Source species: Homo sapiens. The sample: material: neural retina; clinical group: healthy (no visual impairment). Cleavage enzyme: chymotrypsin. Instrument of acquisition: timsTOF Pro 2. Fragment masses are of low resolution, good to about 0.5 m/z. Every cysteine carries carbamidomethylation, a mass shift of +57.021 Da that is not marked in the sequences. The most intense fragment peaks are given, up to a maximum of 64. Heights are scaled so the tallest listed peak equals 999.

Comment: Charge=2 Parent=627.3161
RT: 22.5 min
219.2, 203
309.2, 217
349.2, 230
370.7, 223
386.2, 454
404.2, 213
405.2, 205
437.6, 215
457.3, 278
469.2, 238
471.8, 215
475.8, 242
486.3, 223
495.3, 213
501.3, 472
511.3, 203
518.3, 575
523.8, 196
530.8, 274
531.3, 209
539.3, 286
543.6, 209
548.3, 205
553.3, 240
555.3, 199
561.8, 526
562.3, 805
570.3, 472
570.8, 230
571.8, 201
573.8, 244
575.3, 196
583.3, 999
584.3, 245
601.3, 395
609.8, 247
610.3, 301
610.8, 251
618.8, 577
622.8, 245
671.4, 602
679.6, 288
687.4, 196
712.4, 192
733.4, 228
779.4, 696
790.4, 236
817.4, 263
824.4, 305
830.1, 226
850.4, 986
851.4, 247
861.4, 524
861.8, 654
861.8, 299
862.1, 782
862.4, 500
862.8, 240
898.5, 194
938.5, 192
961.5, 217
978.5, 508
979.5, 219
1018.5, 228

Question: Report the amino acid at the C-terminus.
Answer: L/I, leucine or isoleucine.

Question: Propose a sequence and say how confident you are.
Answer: NPSFHPVAQGSL
Probability: 99%
Not ruled out: none

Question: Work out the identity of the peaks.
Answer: b5 = 583.3 | b8 = 850.4 | b7 = 779.4 | y7 = 671.4 | b10^2+ = 518.3 | b9 = 978.5 | y11^2+ = 570.3 | y5-18 = 457.3 | b8 iso1 = 851.4 | b5 iso1 = 584.3 | y8-18 = 790.4 | b10-17 = 1018.5 | b9 iso1 = 979.5 | b9-17 = 961.5 | y4 = 404.2 | y2 = 219.2 | a5 = 555.3 | y9-17 = 938.5

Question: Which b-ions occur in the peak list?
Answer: b5, b7, b8, b9 and b10.

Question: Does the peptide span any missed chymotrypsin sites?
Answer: 1, C-terminal to F4.

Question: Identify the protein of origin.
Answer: Isoform 3 of Microtubule-associated protein 4 (MAP4, P27816-3), residues 185 to 196.

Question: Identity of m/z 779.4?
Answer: The signal at m/z 779.4 is annotated b7: the first 7 residues (NPSFHPV), charge 1+.